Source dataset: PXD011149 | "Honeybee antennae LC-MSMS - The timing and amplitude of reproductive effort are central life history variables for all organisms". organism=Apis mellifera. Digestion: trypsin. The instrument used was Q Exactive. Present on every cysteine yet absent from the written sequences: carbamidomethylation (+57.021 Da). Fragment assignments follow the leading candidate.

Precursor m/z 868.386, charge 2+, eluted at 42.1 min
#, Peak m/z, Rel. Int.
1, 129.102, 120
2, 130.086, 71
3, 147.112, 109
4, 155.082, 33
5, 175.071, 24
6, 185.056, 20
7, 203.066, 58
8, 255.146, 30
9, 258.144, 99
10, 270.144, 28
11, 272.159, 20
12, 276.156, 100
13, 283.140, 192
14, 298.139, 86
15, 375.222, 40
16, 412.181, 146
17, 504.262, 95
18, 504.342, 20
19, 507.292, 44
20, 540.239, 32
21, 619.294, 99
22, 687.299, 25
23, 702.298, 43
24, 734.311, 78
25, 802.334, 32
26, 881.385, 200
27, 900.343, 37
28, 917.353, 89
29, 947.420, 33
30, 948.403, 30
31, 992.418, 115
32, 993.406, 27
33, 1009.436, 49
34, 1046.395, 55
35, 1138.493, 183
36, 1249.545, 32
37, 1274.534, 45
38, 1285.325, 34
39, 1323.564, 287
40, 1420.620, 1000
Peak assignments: 129.102 = y1-18, 130.086 = y1-17, 147.112 = y1, 155.082 = int. PG, 175.071 = a2, 185.056 = b2-18, 203.066 = b2, 258.144 = y2-18, 276.156 = y2, 283.140 = int. PGQ, 298.139 = b3-18, 375.222 = y3, 412.181 = int. PGQE, 504.262 = y4, 540.239 = int. PGQEQ, 619.294 = y5, 702.298 = y12-17^2, 734.311 = y6, 881.385 = y7, 992.418 = y8-17, 1009.436 = y8, 1138.493 = y9, 1323.564 = y11, 1420.620 = y12
Match: DSLPGQEQFDDEVEK
P(correct): 0.99
PTMs: none | Formula: C73H110N18O31 | Calculated monoisotopic mass: 1734.7584 Da | Backbone bonds with an ion: 12 of 14 | Taxon: Apis mellifera | Observed mass: 1734.757 Da | Residues the ladder does not order: D1-S2, G5-Q6